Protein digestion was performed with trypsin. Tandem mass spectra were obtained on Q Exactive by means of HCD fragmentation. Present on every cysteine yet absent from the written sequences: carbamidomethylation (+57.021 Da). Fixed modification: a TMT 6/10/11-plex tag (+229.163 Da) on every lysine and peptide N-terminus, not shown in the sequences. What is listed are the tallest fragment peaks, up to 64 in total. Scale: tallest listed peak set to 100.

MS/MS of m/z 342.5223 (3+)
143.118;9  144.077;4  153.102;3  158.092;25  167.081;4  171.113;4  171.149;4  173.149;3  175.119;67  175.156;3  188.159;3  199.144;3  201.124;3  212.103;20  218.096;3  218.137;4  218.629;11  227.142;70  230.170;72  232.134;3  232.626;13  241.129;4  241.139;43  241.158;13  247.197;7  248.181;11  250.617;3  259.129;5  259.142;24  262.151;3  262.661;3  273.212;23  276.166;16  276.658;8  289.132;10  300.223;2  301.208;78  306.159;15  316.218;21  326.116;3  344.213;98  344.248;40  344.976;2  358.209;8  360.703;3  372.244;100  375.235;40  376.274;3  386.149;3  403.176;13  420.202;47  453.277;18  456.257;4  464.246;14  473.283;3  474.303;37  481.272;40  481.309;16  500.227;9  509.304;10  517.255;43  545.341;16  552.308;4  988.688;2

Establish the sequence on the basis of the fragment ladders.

A neutral mass of 1024.545 Da follows from the precursor at m/z 342.5223 with charge 3+.

For the y series, read from the C-terminus and start from water plus a proton (19.018):
y1 175.119: +156.101 = R
y2 306.159: +131.040 = M
y3 420.202: +114.043 = N
y4 517.255: +97.053 = P
MH+ - last y ion: 508.30 = unidentified residues

The b-ion series, read from the N-terminus, with a start of 1.007 (one proton):
b1 301.208: +300.201 = A with the terminal +229.16
b2 372.244: +71.036 = A
b3 509.304: +137.060 = H

The matched peptide reads AAHPNMR and has a calculated mass of 1024.544 Da.

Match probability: 0.99
Annotation:
175.119	y1
306.159	y2
420.202	y3
517.255	y4
259.129	y4^2
301.208	b1
372.244	b2
509.304	b3
360.703	b5^2
158.092	y1-NH3
289.132	y2-NH3
403.176	y3-NH3
500.227	y4-NH3
250.617	y4-NH3^2
273.212	a1
344.248	a2
481.309	a3
212.103	internal PN
230.170	whole tag